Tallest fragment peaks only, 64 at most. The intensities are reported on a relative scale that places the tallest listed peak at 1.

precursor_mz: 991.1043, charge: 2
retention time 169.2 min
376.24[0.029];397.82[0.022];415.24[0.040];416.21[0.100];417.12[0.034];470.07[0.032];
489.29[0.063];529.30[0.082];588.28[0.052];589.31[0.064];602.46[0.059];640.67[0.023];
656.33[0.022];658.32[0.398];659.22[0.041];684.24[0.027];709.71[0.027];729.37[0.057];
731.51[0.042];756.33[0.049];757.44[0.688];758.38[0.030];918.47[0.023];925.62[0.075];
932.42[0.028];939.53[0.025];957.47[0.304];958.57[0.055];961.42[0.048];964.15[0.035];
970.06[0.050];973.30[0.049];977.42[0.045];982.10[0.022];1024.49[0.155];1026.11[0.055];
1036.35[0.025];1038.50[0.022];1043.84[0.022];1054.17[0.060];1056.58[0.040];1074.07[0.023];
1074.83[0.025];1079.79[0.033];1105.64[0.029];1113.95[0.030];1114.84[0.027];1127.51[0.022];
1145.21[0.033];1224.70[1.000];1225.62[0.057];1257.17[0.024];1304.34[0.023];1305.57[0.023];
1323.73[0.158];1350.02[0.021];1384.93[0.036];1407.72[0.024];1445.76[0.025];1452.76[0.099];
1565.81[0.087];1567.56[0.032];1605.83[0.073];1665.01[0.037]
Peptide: [TMT6plex]-SVIEVPAVPEEILK[TMT6plex]
How sure: 0.99
Formula: C86[13C]8H159N17[15N]2O26
Calculated monoisotopic mass: 1980.1913 Da
Precursor error: +1.4 ppm
Intensity explained: 76%
Bond coverage: 11 of 13
Protein match: Rho GTPase-activating protein 7 (DLC1, Q96QB1)
Position in protein: 1370-1383
Organism: Homo sapiens
Peaks accounted for:
  376.24 y1
  416.21 b2
  417.12 b2 isotope
  489.29 y2
  529.30 b3
  602.46 y3
  658.32 b4
  659.22 b4 isotope
  729.37 a5
  731.51 y4
  757.44 b5
  758.38 b5 isotope
  925.62 b7
  939.53 y6-H2O
  957.47 y6
  958.57 y6 isotope
  982.10 p-H2O++
  1024.49 b8
  1038.50 y7-H2O
  1056.58 y7
  1224.70 y9
  1225.62 y9 isotope
  1323.73 y10
  1452.76 y11
  1565.81 y12
  1605.83 b13
  1665.01 y13

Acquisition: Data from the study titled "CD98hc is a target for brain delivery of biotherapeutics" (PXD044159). Taxon: Homo sapiens. Cleavage enzyme: trypsin. MS/MS on Orbitrap Fusion, fragmentation by CID. MS2 resolution: low (0.5 m/z tolerance).